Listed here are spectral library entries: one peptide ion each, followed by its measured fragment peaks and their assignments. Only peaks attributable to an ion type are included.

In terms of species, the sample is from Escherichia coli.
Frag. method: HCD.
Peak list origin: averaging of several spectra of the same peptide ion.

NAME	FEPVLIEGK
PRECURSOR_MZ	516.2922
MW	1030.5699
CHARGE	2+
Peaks
(120.081, 1000) <imm. F>
(129.103, 174) <y1-H2O>
(130.087, 100) <y1-NH3>
(147.113, 156) <y1>
(169.134, 411) <int. PV-CO>
(185.165, 38) <int. VL-CO>
(186.124, 36) <y2-H2O>
(197.129, 324) <int. PV>
(199.180, 39) <int. LI-CO>
(204.135, 210) <y2>
(213.161, 33) <int. VL>
(227.176, 44) <int. LI>
(249.124, 780) <a2>
(277.119, 221) <b2>
(310.213, 316) <int. PVL>
(315.167, 122) <y3-H2O>
(333.178, 184) <y3>
(378.237, 371) <y7 2+>
(423.298, 95) <int. PVLI>
(439.256, 43) <int. EPVL>
(446.262, 207) <y4>
(559.347, 481) <y5>
(658.415, 198) <y6>
(755.468, 598) <y7>
$$$$
ID confidence: almost certain